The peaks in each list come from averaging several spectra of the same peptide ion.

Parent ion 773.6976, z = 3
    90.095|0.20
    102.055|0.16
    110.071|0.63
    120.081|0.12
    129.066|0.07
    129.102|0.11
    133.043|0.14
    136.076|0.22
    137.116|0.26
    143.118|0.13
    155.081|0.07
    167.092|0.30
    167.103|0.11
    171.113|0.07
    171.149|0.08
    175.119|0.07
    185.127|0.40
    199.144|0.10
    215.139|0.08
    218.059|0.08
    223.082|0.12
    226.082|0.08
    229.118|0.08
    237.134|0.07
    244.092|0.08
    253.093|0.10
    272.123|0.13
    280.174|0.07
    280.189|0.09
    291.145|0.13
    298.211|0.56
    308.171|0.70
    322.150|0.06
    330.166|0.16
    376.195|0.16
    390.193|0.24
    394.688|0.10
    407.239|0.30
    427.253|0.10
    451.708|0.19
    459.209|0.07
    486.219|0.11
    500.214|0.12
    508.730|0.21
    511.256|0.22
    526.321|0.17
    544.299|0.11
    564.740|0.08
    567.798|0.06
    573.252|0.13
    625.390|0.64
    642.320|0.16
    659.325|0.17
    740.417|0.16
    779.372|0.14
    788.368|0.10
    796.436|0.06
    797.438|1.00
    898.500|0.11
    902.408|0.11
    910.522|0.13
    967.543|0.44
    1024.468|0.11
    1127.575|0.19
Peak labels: 308.171 -> b(2)+, 110.071 -> immonium H, 407.239 -> b(3)+, 508.730 -> b(8)++, 451.708 -> b(7)++, 659.325 -> b(5)+, 102.055 -> immonium E, 330.166 -> b(5)++, 133.043 -> immonium C(cam), 272.123 -> int GDV, 143.118 -> a(1)+, 573.252 -> b(9)++, 500.214 -> b(8)-NH3++, 902.408 -> b(7)+, 544.299 -> b(4)+, 394.688 -> b(6)++, 788.368 -> b(6)+, 564.740 -> b(9)-NH3++, 171.113 -> b(1)+, 280.174 -> a(2)+
What it could be:
1. (cam)-LHVHDENNEC(cam)GIGDVVEIR(cam) [75%]
2. LH(cam)VHDENNEC(cam)GIGDVVEIR(cam) [25%]
Protein match: Small ribosomal subunit protein uS17 (rpsQ, P0AG63)

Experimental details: The biological material was derived from Escherichia coli. Fragmented by HCD.